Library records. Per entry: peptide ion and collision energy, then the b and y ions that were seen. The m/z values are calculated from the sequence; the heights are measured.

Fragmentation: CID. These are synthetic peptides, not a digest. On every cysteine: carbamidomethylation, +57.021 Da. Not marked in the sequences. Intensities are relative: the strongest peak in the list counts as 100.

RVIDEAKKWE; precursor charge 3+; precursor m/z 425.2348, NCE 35
148.060 6 y1
185.134 3 b3²⁺
256.177 6 b2
295.668 6 y4²⁺
331.187 100 y5²⁺
334.140 6 y2
342.687 3 b6²⁺
369.261 8 b3
395.708 24 y6²⁺
406.735 9 b7²⁺
453.222 3 y7²⁺
462.235 16 y3
470.782 9 b8²⁺
484.288 72 b4
559.298 3 y9²⁺
563.822 12 b9²⁺
590.330 9 y4
613.330 54 b5
661.367 4 y5
684.367 5 b6
812.462 3 b7

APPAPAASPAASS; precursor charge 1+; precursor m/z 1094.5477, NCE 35
337.187 3 b4
432.209 4 y5
434.240 9 b5
505.277 11 b6
519.241 6 y6
576.314 21 b7
663.346 47 b8
758.368 100 y9
760.399 13 b9
831.436 15 b10
902.473 51 b11
926.458 79 y11
989.505 72 b12
1023.511 31 y12

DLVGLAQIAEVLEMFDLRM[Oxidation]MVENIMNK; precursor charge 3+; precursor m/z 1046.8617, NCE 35
328.187 3 b3
385.208 3 b4
498.292 10 b5
569.329 7 b6
619.323 2 y5
697.388 7 b7
748.366 3 y6
810.472 13 b8
828.899 5 y13²⁺
847.434 2 y7
881.509 5 b9
894.419 5 y14²⁺
958.940 13 y15²⁺
1010.552 3 b10
1015.483 17 y16²⁺
1109.620 5 b11
1125.510 2 y9
1129.538 23 y18²⁺
1165.057 72 y19²⁺
1221.599 35 y20²⁺
1222.704 35 b12
1321.146 100 y22²⁺
1377.688 13 y23²⁺
1455.733 2 y25²⁺

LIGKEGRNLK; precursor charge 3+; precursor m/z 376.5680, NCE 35
227.175 5 b2
294.185 16 y5²⁺
358.706 1 y6²⁺
451.264 100 y8²⁺
507.806 15 y9²⁺
541.334 4 b5

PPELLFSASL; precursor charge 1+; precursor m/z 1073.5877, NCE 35
324.155 14 b3
437.239 45 b4
524.271 5 y5
550.324 67 b5
637.356 9 y6
697.392 89 b6
750.440 5 y7
784.424 54 b7
855.461 100 b8
879.482 12 y8
942.493 86 b9
976.535 15 y9

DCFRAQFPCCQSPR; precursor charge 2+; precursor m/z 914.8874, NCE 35
487.262 1 y4
579.234 3 b4
647.293 2 y5
650.271 1 b5
703.824 2 y11²⁺
777.359 3 y12²⁺
778.330 4 b6
779.305 1 b12²⁺
807.324 2 y6
857.374 100 y13²⁺
904.376 15 y7
925.398 4 b7
1051.445 7 y8
1179.503 4 y9
1250.541 7 y10
1470.571 1 b11
1557.603 3 b12